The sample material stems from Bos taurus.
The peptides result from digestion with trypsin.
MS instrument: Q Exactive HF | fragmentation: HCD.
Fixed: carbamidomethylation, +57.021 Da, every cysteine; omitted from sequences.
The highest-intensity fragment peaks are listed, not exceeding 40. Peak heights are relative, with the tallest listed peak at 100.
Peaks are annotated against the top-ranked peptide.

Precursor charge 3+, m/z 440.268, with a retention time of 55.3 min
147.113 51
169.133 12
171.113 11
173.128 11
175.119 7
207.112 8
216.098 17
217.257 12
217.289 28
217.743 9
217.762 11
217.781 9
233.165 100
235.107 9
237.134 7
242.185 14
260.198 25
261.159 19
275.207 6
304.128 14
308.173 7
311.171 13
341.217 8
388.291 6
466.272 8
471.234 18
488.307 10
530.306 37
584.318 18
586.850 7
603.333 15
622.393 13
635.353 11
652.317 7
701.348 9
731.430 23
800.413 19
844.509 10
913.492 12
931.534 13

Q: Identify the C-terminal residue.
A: Lysine [K].

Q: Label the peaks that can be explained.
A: 147.113 = y_1+ +K, 275.207 = y_2+ +K, 388.291 = y_3+ +L, 622.393 = y_5+ +SF, 237.134 = b_2+ +VH, 308.173 = b_3+ +A, 471.234 = b_4+ +Y, 584.318 = b_5+ +I, 586.850 = b_10++, 913.492 = b_8-H2O+

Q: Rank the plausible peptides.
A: VHAYIISFLKK (99%)

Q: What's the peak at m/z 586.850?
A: m/z 586.850 corresponds to b_10++, i.e. the first 10 residues (VHAYIISFLK), charge 2+.

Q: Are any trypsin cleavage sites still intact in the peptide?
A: 1 skipped, after K10.